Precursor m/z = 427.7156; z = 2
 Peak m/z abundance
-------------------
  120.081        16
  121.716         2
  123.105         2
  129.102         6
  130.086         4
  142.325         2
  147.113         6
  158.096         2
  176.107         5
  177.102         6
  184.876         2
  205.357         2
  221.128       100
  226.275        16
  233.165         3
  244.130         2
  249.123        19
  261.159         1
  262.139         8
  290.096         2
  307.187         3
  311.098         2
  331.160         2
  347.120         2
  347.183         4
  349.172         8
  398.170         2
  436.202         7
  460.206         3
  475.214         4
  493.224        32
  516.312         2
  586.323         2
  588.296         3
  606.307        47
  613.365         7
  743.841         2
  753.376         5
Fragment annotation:
147.11 → y1 +K
262.14 → y2 +D
349.17 → y3 +S
436.20 → y4 +S
493.22 → y5 +G
606.31 → y6 +L
753.38 → y7 +F
249.12 → b2 +TF
129.10 → y1-H2O
130.09 → y1-NH3
244.13 → y2-H2O
331.16 → y3-H2O
475.21 → y5-H2O
588.30 → y6-H2O
221.13 → a2
233.17 → internal FL-CO
261.16 → internal FL
290.10 → internal SSD
347.12 → internal GSSD
120.08 → imm F
Top candidate: TFLGSSDK - very high
Calculated monoisotopic mass: 853.4181 Da
Error: -1.8 ppm
Share of listed intensity explained: 81%
From protein: DNA-directed RNA polymerase (rpoA, A0A218N9C3)
Location: 449-456
Order not shown by the fragments: none

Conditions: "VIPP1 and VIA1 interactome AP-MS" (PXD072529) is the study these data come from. Species listed for the study: Synechocystis sp. PCC 6803 and Chlamydomonas reinhardtii. Sample conditions: extract: co-immunoprecipitation eluate, in-gel trypsin digest. Proteolytic enzyme: trypsin. The fragmentation method was HCD.